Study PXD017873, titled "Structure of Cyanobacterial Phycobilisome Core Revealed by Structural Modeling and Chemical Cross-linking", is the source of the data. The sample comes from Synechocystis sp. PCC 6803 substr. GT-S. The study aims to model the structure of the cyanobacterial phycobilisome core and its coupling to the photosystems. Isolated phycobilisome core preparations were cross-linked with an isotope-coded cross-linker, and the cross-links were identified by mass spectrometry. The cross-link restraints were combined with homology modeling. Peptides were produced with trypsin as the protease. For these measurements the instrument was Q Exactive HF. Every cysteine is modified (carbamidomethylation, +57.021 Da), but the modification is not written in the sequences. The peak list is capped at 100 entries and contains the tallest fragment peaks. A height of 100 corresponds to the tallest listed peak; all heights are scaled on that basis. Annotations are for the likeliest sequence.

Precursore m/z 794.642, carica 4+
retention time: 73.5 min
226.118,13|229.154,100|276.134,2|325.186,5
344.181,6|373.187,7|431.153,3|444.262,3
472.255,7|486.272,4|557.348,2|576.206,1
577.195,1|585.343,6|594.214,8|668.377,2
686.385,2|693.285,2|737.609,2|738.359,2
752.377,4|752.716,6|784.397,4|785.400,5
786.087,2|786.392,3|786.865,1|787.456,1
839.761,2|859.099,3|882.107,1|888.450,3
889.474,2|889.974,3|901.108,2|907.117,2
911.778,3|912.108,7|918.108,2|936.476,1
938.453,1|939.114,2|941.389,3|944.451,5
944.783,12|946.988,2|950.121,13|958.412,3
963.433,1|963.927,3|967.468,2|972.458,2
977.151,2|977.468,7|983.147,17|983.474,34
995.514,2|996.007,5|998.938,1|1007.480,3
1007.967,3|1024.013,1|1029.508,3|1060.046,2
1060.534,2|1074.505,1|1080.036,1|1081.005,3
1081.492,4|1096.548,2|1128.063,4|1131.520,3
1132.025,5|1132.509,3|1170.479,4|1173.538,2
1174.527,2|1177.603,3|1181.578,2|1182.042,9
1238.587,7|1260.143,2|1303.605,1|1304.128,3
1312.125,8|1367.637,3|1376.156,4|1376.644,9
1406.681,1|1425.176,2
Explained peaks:
226.12 → internal PQ
229.15 → y2
276.13 → internal QF
325.19 → b3
344.18 → y3
373.19 → internal PQF
444.26 → a4
472.26 → b4
486.27 → internal PQFI
557.35 → a5
585.34 → b5
668.38 → b6-H2O
686.39 → b6
752.38 → b19^3+
752.72 → b19^3+ isotope
784.40 → b13^2+
785.40 → b20^3+
839.76 → b21^3+
889.47 → b15^2+
889.97 → b15^2+ isotope
944.78 → b25^3+
983.15 → b26^3+
983.47 → b26^3+ isotope
995.51 → b17^2+
996.01 → b17^2+ isotope
1128.06 → b19^2+
1177.60 → b20^2+
Interpretation: VPQFITTFAQYDRPLPDQHVYGSGNDPL (90%)
Modified residues: none
Molecular formula: C145H211N37O44
Calculated monoisotopic mass: 3174.5411 Da
Intensity explained: 58%
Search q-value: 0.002
From protein: Phycobiliprotein ApcE (apcE, Q55544)
Protein positions: 427-454
Neutral mass: 3174.539 Da
Peptide ends: one end was not made by the enzyme